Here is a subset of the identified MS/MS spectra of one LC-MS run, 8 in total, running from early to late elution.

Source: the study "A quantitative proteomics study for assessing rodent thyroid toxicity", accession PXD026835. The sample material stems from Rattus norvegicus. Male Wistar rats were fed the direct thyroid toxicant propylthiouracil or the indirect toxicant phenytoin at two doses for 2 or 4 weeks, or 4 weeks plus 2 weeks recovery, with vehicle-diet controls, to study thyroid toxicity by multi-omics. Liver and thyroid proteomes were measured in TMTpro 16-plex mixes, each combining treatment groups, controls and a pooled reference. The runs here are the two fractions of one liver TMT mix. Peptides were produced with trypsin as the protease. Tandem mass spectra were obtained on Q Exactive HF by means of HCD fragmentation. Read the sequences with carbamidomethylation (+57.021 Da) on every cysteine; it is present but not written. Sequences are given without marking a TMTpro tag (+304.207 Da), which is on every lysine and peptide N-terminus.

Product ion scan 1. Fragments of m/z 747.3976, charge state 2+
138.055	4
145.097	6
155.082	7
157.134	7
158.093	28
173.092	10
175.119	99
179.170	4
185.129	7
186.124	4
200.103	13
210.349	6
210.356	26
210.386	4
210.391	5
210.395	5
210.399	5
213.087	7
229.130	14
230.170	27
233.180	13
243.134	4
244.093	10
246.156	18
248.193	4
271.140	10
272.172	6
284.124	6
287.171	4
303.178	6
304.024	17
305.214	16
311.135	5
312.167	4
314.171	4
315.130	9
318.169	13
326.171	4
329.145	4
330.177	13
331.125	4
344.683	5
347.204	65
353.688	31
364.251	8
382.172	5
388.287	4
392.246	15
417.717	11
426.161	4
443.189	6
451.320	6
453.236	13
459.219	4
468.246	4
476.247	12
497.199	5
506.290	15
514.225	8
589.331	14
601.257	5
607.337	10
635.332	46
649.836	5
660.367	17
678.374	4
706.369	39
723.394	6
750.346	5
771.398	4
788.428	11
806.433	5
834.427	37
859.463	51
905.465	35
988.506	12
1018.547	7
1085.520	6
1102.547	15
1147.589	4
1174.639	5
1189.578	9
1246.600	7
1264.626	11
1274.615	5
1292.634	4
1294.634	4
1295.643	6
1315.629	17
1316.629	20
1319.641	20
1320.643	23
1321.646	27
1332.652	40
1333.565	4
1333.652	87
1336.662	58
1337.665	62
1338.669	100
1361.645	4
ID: SNEAQAIETAR - 99%
Error: +0.0 ppm
Peak identities: 158.093 y1-NH3, 175.119 y1, 229.130 y2-NH3, 246.156 y2, 271.140 internal AQA, 305.214 whole tag, 311.135 internal EAQ-H2O, 314.171 internal AIE, 315.130 internal NEA, 329.145 internal EAQ, 330.177 y3-NH3, 347.204 y3, 364.251 a1, 392.246 b1, 443.189 internal NEAQ, 459.219 y4-NH3, 476.247 y4, 506.290 b2, 589.331 y5, 607.337 a3, 635.332 b3, 660.367 y6, 678.374 a4, 706.369 b4, 771.398 y7-NH3, 788.428 y7, 806.433 a5, 834.427 b5, 859.463 y8, 905.465 b6, 988.506 y9, 1018.547 b7, 1085.520 y10-NH3, 1102.547 y10, 1147.589 b8

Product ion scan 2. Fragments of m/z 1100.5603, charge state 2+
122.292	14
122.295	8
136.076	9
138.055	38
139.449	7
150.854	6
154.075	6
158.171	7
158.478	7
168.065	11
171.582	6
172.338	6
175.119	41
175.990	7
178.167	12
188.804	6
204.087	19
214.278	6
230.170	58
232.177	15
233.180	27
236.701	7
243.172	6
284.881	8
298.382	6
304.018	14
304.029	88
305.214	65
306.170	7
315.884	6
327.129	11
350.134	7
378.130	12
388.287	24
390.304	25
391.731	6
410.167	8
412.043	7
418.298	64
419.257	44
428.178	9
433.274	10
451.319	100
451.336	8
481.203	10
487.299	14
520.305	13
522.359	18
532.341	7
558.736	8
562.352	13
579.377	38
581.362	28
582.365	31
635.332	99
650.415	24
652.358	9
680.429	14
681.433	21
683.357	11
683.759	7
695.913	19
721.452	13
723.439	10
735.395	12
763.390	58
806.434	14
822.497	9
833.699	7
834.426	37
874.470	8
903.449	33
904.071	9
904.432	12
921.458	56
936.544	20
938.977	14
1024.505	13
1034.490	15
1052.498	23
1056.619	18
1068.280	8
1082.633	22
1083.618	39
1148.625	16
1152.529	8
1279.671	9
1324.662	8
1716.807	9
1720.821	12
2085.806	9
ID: NTDQASMPDNTAAQK - 99%
Error: -1.2 ppm
Peak identities: 305.214 whole tag, 327.129 internal PDN, 419.257 b1, 428.178 internal PDNT, 451.319 y1, 520.305 b2, 562.352 y2-NH3, 579.377 y2, 635.332 b3, 650.415 y3, 721.452 y4, 735.395 a4, 763.390 b4, 806.434 a5, 822.497 y5, 834.426 b5, 903.449 b6-H2O, 904.432 b6-NH3, 921.458 b6, 936.544 y6, 1024.505 a7, 1034.490 b7-H2O, 1052.498 b7, 1148.625 y8, 1279.671 y9

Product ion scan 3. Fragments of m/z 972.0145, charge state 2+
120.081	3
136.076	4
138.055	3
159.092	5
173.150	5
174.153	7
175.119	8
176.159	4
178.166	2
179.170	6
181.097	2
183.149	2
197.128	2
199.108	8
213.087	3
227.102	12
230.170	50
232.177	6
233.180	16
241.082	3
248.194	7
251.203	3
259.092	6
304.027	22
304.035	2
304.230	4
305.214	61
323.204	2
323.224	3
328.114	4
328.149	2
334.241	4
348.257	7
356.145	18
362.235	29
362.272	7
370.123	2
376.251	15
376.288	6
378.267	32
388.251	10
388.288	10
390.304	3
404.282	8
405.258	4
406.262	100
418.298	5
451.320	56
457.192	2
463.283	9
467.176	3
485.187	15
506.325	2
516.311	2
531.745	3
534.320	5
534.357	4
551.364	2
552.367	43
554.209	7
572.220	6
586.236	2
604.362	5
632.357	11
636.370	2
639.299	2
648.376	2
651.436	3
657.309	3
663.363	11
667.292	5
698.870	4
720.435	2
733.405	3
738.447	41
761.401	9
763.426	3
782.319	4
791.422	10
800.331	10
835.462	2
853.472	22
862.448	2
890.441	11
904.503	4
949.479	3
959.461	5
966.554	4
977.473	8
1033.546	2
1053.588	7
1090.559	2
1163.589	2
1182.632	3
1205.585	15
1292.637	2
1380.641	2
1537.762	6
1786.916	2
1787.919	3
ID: TPEEESIDWTK - 99%
Error: -1.9 ppm
Peak identities: 159.092 Imm-W, 199.108 internal PE-CO, 227.102 internal PE, 241.082 internal EE-H2O, 259.092 internal EE, 305.214 whole tag, 356.145 internal PEE, 378.267 a1, 406.262 b1, 451.320 y1, 485.187 internal PEEE, 534.357 y2-H2O, 552.367 y2, 572.220 internal PEEES, 604.362 a3, 632.357 b3, 720.435 y3-H2O, 733.405 a4, 738.447 y3, 761.401 b4, 835.462 y4-H2O, 853.472 y4, 862.448 a5, 890.441 b5, 949.479 a6, 959.461 b6-H2O, 966.554 y5, 977.473 b6, 1053.588 y6, 1090.559 b7, 1182.632 y7, 1205.585 b8, 1537.762 y10
Apparently also in the isolation window: ASAEQIEEEVTK (2+), giving 463.283 b2, 534.320 b3, 651.436 y3, 663.363 b4, 791.422 b5, 904.503 b6, 1033.546 b7

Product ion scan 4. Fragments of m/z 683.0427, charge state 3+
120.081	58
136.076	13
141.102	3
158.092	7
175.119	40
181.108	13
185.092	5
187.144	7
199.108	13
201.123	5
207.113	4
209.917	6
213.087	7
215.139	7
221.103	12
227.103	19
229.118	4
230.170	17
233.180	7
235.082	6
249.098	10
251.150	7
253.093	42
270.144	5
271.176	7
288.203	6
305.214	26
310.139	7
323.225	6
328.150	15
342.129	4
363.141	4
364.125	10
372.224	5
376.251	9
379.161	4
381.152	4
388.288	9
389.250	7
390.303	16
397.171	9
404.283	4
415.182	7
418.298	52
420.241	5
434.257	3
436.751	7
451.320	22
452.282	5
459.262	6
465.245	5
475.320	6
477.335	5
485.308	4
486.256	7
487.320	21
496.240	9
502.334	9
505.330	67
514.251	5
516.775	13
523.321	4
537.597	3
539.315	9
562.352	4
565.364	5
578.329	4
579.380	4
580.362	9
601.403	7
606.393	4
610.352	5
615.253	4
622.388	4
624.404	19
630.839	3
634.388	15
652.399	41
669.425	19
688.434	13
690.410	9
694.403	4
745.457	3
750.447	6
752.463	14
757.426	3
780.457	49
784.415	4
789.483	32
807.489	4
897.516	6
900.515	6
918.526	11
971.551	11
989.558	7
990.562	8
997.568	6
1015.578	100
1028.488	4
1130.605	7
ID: LSFQHDPETSVLTLR - 99%
Error: -0.4 ppm
Peak identities: 120.081 Imm-F, 158.092 y1-NH3, 175.119 y1, 185.092 internal DP-CO, 187.144 internal LT-CO, 199.108 internal PE-CO, 213.087 internal DP, 215.139 internal LT, 227.103 internal PE, 253.093 internal HD, 271.176 y2-NH3, 288.203 y2, 305.214 whole tag, 310.139 internal PET-H2O, 328.150 internal PET, 342.129 internal DPE, 372.224 y3-NH3, 381.152 internal QHD, 389.250 y3, 390.303 a1, 415.182 internal PETS, 418.298 b1, 459.262 b5^2, 477.335 a2, 485.308 y4-NH3, 487.320 b2-H2O, 502.334 y4, 505.330 b2, 514.251 internal PETSV, 516.775 b6^2, 601.403 y5, 624.404 a3, 634.388 b3-H2O, 652.399 b3, 688.434 y6, 752.463 a4, 780.457 b4, 789.483 y7, 900.515 y8-H2O, 918.526 y8, 997.568 y9-H2O, 1015.578 y9, 1130.605 y10

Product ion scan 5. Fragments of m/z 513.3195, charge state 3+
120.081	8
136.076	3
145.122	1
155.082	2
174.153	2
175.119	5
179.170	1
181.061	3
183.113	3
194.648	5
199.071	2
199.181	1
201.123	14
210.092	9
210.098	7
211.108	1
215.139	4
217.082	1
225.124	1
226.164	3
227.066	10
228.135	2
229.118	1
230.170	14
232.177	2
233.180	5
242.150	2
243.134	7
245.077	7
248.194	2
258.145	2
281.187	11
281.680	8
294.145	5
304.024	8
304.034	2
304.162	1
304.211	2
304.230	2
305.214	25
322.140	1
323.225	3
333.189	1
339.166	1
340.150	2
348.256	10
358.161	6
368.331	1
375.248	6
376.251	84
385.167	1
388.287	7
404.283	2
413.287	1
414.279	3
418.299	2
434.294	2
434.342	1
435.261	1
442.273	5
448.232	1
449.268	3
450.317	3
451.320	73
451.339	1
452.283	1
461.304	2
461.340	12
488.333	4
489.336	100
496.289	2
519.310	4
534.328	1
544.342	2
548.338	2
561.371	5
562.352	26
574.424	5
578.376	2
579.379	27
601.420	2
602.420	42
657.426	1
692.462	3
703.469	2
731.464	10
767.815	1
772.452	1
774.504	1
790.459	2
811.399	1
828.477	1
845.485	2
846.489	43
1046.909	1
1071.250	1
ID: AILEDLQK - 99%
Error: -0.4 ppm
Peak identities: 201.123 internal DL-CO, 215.139 internal LE-CO, 217.082 internal ED-CO, 225.124 internal LE-H2O, 226.164 y1^2, 227.066 internal ED-H2O, 229.118 internal DL, 242.150 internal LQ, 243.134 internal LE, 245.077 internal ED, 281.680 y2-NH3^2, 305.214 whole tag, 340.150 internal LED-H2O, 348.256 a1, 358.161 internal LED, 376.251 b1, 434.294 y1-NH3, 451.320 y1, 461.340 a2, 489.336 b2, 561.371 y2-H2O, 562.352 y2-NH3, 574.424 a3, 579.379 y2, 602.420 b3, 692.462 y3, 703.469 a4, 731.464 b4, 790.459 y4-NH3, 828.477 b5-H2O, 846.489 b5

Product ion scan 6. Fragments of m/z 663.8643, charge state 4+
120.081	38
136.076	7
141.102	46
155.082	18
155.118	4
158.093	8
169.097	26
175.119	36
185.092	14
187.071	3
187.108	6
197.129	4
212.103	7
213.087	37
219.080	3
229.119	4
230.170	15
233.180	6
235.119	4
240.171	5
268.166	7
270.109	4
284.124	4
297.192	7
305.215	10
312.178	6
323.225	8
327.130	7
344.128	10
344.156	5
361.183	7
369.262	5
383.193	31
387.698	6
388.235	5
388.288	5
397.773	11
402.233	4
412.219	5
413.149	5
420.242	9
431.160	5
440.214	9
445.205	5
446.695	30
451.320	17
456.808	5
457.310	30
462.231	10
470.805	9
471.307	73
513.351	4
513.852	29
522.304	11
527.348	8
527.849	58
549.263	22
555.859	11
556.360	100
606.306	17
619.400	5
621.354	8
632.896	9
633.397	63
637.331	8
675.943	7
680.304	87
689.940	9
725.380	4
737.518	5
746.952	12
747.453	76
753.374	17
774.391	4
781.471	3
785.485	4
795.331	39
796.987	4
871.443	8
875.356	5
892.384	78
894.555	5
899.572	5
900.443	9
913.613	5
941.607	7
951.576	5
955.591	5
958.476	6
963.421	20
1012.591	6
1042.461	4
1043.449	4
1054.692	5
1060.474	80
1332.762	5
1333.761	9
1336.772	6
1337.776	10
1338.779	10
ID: KGFIGPGIDVPAPDMSTGER - 99%
Error: +1.6 ppm
Peak identities: 120.081 Imm-F, 141.102 internal PA-CO, 155.082 internal GP, 158.093 y1-NH3, 169.097 internal PA, 175.119 y1, 185.092 internal PD-CO, 187.071 internal GE, 197.129 internal VP, 212.103 internal GPG, 213.087 internal PD, 219.080 internal MS, 229.119 internal ID, 268.166 internal IGP, 284.124 internal APD, 305.215 whole tag, 344.128 internal PDM, 344.156 y3-NH3, 361.183 y3, 369.262 b1^2, 383.193 internal PGID, 397.773 b2^2, 431.160 internal PDMS, 445.205 y4-NH3, 446.695 y8^2, 462.231 y4, 471.307 b3^2, 527.849 b4^2, 549.263 y5, 556.360 b5^2, 633.397 b7^2, 680.304 y6, 689.940 b8^2, 737.518 b1, 747.453 b9^2, 795.331 y7, 796.987 b10^2, 875.356 y8-NH3, 892.384 y8, 913.613 a3, 941.607 b3, 963.421 y9, 1042.461 y10-H2O, 1043.449 y10-NH3, 1054.692 b4, 1060.474 y10

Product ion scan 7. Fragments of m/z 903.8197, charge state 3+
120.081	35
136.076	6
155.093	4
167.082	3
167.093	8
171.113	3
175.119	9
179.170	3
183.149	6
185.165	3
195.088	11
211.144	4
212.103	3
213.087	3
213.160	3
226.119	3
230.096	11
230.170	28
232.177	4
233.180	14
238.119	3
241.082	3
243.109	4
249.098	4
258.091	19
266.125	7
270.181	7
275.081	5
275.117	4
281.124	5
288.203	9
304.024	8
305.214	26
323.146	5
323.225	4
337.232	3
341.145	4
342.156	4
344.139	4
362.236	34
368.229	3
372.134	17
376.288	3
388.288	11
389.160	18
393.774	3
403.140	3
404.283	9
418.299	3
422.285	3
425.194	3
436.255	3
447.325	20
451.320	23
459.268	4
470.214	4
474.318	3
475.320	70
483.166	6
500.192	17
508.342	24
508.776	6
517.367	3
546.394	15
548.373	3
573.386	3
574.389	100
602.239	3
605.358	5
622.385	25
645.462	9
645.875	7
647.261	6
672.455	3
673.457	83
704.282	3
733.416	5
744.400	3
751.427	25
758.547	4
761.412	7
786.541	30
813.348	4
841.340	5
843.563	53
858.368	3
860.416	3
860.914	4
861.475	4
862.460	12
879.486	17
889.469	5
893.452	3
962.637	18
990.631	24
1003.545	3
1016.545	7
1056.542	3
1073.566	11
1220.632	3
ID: GLVVLGFPCNQFGHQENGK - 99%
Error: +0.7 ppm
Peak identities: 120.081 Imm-F, 167.093 internal GH-CO, 171.113 internal LG, 185.165 internal LV-CO, 195.088 internal GH, 213.160 internal LV, 230.096 internal PC-CO, 243.109 internal NQ, 258.091 internal PC, 266.125 internal HQ, 270.181 internal VLG, 275.081 internal CN, 305.214 whole tag, 323.146 internal GHQ, 342.156 internal FGH, 362.236 b1, 372.134 internal PCN, 403.140 internal CNQ, 447.325 a2, 451.320 y1, 470.214 internal QFGH, 475.320 b2, 500.192 internal PCNQ, 508.342 y2, 508.776 y6^2, 546.394 a3, 574.389 b3, 605.358 y3-NH3, 622.385 y3, 645.462 a4, 647.261 internal PCNQF, 673.457 b4, 704.282 internal PCNQFG, 733.416 y4-H2O, 751.427 y4, 758.547 a5, 786.541 b5, 843.563 b6, 860.416 y12^2, 860.914 y12^2 M+1, 861.475 y5-H2O, 862.460 y5-NH3, 879.486 y5, 962.637 a7, 990.631 b7, 1016.545 y6, 1056.542 y7-NH3, 1073.566 y7, 1220.632 y8

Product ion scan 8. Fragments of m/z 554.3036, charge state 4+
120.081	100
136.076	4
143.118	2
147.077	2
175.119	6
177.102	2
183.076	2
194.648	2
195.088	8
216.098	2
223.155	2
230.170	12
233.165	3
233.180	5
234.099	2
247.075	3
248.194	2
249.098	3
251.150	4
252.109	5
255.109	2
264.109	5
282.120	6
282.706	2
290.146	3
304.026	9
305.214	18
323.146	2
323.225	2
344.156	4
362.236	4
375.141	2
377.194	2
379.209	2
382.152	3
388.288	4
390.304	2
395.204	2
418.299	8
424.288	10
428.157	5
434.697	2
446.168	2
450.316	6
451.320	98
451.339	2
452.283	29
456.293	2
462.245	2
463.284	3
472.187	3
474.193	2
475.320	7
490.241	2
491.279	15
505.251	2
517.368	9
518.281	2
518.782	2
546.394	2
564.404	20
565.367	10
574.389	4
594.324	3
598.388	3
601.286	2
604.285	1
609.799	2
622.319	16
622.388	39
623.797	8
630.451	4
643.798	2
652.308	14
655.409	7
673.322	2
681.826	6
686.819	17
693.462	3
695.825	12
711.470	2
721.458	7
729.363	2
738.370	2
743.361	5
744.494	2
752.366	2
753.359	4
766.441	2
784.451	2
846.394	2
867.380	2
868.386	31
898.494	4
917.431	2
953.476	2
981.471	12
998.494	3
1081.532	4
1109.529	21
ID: GEMMDLQHGSLFLK - 99%
Error: +0.9 ppm
Peak identities: 120.081 Imm-F, 195.088 internal HG, 247.075 internal MD, 264.109 internal HGS-H2O, 282.120 internal HGS, 282.706 y2^2, 305.214 whole tag, 323.146 internal QHG, 362.236 b1, 379.209 internal LQH, 395.204 internal HGSL, 451.320 y1, 456.293 y5^2, 463.284 a2, 491.279 b2, 546.394 y2-H2O, 564.404 y2, 594.324 a3, 622.319 b3, 623.797 b8^2, 643.798 b9-NH3^2, 652.308 b9^2, 686.819 b10-H2O^2, 693.462 y3-H2O, 695.825 b10^2, 711.470 y3, 743.361 b11-H2O^2, 752.366 b11^2, 753.359 b4, 868.386 b5, 953.476 a6, 981.471 b6, 1081.532 a7, 1109.529 b7